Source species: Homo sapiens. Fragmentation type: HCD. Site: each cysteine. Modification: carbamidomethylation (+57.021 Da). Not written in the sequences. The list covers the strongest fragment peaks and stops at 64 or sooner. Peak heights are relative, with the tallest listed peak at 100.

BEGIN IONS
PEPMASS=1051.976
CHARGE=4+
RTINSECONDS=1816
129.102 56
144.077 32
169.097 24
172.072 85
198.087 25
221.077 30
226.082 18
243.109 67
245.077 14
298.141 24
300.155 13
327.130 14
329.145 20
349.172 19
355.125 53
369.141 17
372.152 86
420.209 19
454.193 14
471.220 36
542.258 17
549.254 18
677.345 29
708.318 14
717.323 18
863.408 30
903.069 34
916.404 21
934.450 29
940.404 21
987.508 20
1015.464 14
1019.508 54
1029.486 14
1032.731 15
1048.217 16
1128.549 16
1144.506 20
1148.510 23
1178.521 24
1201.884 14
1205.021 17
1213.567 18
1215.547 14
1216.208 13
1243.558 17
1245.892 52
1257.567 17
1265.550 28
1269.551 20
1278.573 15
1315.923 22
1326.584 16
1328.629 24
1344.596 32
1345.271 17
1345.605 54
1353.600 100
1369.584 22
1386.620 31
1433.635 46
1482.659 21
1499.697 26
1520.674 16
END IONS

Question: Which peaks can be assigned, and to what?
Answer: a1 (144.077), internal PA (169.097), b1 (172.072), y2 (221.077), b2-NH3 (226.082), b2 (243.109), internal ED (245.077), internal PAE (298.141), internal AEV (300.155), y3 (349.172), b3-NH3 (355.125), b3 (372.152), y4 (420.209), b4-NH3 (454.193), b4 (471.220), b5 (542.258), y5 (549.254), y6 (677.345), y14-H2O^2 (708.318), y14^2 (717.323), y8 (863.408), y9 (934.450), y18^2 (940.404), y11 (1178.521), y23^2 (1205.021), y12 (1265.550), y24^2 (1269.551), y26-H2O^2 (1344.596), y38^3 (1345.271), y38^3 iso1 (1345.605), y26^2 (1353.600), b12-NH3 (1369.584), b12 (1386.620), y14 (1433.635), b13-NH3 (1482.659), b13 (1499.697), y15 (1520.674)

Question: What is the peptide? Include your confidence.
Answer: (carb)-QAEVANQETKEDLPAENGETKTEESPASDEAGEKEAKSD
Confidence: 0.99
Alternatives: none found

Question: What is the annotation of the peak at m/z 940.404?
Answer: m/z 940.404 = y18^2; the last 18 residues (TEESPASDEAGEKEAKSD), charge 2+.

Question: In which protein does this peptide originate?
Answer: Non-histone chromosomal protein HMG-14 (HMGN1, P05114), residues 62 to 100.